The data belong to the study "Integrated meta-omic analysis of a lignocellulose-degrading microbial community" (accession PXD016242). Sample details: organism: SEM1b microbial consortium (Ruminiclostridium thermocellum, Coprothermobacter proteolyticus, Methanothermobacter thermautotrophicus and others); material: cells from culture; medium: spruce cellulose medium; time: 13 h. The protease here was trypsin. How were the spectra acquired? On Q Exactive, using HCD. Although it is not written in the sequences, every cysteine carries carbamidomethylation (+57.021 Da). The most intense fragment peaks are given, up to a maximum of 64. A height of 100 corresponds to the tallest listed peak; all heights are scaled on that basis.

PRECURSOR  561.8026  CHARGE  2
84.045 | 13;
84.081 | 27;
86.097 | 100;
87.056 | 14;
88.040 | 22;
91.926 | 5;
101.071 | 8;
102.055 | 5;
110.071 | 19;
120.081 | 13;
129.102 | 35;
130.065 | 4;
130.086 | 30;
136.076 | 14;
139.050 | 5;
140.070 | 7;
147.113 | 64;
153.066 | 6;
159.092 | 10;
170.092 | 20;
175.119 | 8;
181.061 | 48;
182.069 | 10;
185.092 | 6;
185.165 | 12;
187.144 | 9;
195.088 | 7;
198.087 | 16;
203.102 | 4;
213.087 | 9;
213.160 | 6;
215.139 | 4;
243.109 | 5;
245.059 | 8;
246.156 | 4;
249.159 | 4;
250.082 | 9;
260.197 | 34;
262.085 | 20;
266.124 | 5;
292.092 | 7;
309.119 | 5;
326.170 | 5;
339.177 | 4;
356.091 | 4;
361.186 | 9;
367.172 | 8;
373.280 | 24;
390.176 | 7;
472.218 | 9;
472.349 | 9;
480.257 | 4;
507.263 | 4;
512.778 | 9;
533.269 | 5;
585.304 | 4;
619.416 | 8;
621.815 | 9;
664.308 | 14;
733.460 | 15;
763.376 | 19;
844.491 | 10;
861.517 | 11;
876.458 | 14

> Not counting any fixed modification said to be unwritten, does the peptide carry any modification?
Yes, the peptide has oxidation on M2.

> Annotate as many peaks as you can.
* 84.05 = imm. Q-NH3
* 84.08 = imm. K-NH3
* 86.10 = imm. L/I
* 87.06 = a1
* 101.07 = imm. Q
* 120.08 = imm. F
* 129.10 = y1-H2O
* 130.09 = y1-NH3
* 147.11 = y1
* 185.17 = VL-CO internal
* 198.09 = b2-CH4SO
* 213.16 = VL internal
* 243.11 = QN internal
* 245.06 = b2-NH3
* 260.20 = y2
* 262.09 = b2
* 361.19 = NFV internal
* 373.28 = y3
* 390.18 = QNF internal
* 472.35 = y4
* 619.42 = y5
* 733.46 = y6
* 844.49 = y7-NH3
* 861.52 = y7

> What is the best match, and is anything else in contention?
NM(ox)QNFVLLK
Est. probability: 99%
Next best: none found

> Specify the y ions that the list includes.
y1, y2, y3, y4, y5, y6 and y7.

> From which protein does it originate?
Phospho-2-dehydro-3-deoxyheptonate aldolase AroF (aroF, L7VNE2, Thermoclostridium stercorarium), residues 187 to 195.